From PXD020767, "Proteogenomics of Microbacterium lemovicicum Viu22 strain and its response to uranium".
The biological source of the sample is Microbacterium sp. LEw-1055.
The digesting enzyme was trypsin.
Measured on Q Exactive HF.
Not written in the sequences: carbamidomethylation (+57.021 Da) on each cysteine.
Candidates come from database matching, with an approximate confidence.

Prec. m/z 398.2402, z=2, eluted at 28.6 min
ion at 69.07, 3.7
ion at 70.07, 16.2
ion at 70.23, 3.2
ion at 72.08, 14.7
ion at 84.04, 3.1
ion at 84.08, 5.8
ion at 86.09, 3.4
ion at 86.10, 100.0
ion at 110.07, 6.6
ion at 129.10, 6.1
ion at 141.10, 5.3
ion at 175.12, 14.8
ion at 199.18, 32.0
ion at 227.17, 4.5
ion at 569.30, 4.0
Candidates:
* LLPPAER (likely, 75%)
Identified fragments: 86.10 [imm(L/I)]; 199.18 [a2]; 70.07 [imm(P)]; 175.12 [y1]; 227.17 [b2]; 569.30 [y5]; 84.04 [imm(E-H2O)]